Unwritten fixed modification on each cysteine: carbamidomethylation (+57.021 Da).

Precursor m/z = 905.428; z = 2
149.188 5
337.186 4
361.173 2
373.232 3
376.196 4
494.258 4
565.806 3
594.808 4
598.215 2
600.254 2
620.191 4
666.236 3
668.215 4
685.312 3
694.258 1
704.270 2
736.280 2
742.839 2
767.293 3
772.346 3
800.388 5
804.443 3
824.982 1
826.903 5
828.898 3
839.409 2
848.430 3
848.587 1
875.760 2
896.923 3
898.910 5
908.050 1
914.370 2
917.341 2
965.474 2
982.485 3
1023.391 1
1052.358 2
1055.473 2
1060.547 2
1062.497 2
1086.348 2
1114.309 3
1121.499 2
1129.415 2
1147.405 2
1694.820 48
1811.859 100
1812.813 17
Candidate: DPAVECRPIHQMSGGR [90%]
Modifications: only the fixed ones; Chemical formula: C73H120N26O24S2; Theoretical neutral mass: 1808.8410 Da; Share of listed intensity explained: 23%; Bonds covered: 4 of 15; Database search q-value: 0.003; Protein: Acyl-CoA dehydrogenase (CCNA_02563, A0A0H3C9E8); Observed mass: 1808.841 Da; Residues the ladder does not order: P2-R7, P8-I9, H10-M12, S13-R16
Fragment annotation:
ion	m/z
y4	376.196
y7	772.346
y15-NH3++	839.409
precursor-NH3++	896.923
y9-NH3	965.474
y9	982.485
y15	1694.820

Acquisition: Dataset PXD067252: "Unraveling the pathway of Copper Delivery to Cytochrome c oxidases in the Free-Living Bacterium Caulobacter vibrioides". Sample species: Caulobacter vibrioides NA1000. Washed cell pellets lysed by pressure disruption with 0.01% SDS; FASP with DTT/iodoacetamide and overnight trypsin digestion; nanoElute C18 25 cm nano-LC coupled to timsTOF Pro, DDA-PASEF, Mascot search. For digestion, trypsin was used. Acquired on timsTOF Pro.